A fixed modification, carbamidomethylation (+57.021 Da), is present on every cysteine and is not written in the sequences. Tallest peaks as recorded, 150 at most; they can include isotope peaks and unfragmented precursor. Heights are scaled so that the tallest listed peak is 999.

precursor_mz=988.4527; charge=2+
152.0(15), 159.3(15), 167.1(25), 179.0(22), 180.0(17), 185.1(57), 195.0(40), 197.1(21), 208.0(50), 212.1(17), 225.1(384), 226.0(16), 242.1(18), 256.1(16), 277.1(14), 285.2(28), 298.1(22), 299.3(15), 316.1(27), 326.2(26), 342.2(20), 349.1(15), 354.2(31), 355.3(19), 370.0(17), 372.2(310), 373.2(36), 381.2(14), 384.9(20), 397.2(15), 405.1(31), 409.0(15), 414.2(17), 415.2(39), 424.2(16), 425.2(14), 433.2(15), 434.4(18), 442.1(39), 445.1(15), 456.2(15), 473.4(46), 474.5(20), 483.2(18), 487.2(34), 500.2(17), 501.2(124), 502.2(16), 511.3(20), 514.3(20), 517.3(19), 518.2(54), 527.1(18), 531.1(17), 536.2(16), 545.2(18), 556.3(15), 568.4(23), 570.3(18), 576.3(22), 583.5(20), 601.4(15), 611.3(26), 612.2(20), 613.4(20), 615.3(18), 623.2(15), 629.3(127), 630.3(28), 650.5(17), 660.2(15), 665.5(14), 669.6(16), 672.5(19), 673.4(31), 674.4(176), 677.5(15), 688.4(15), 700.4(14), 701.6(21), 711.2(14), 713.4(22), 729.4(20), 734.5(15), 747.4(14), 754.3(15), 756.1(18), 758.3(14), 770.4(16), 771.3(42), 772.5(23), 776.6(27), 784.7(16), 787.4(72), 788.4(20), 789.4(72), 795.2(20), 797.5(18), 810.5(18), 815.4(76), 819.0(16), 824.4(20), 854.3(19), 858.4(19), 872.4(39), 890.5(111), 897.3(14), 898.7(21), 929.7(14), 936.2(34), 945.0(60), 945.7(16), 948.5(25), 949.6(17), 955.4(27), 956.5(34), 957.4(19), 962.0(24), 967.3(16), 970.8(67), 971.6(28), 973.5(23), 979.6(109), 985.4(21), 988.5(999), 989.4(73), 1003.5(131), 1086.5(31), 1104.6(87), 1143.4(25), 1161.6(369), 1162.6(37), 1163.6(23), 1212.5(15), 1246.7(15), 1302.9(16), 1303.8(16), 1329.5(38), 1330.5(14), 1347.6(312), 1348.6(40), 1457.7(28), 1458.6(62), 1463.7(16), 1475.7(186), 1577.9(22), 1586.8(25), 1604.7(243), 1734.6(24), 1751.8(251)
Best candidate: SHFEQWGTLTDCVVMR(+10)
Probability: 99%
Other possibilities: none
Error: -2.4 ppm
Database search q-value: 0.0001
Stretches of unproven order: none
Assigned peaks: y1-H2O 167.1 | y1 185.1 | a2 197.1 | b2-NH3 208.0 | b2 225.1 | y2 316.1 | b3-H2O 354.2 | b3 372.2 | b3 iso1 373.2 | y3 415.2 | b4-H2O 483.2 | b8^2 487.2 | b4 501.2 | b4 iso1 502.2 | y4 514.3 | a5 601.4 | b5-H2O 611.3 | b5 629.3 | b5 iso1 630.3 | y5 674.4 | y6-H2O 771.3 | y6-H2O iso1 772.5 | a6 787.4 | y6 789.4 | b6 815.4 | b7-H2O 854.3 | b7 872.4 | y7 890.5 | y15-H2O^2 936.2 | y15^2 945.0 | b8-H2O 955.4 | b8 973.5 | prec-H2O^2 979.6 | y8-H2O 985.4 | y8 1003.5 | b9 1086.5 | y9 1104.6 | y10 1161.6 | y10 iso1 1162.6 | y11 1347.6 | y11 iso1 1348.6 | y12-H2O 1457.7 | y12-NH3 1458.6 | y12 1475.7 | y13-H2O 1586.8 | y13 1604.7 | y14 1751.8

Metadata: The biological material was derived from Homo sapiens. Recorded for this sample: strain: HEK293 Flp-In T-REx; material: whole cell lysate; medium: SILAC DMEM high glucose with 10% dialyzed FBS; time: 72 h after siRNA transfection; silac mix: TRABD siRNA versus non-targeting siRNA. The digest was prepared with trypsin. Data were collected with HCD fragmentation on Orbitrap Ascend. Fragments were measured at unit resolution, so match them within 0.5 m/z.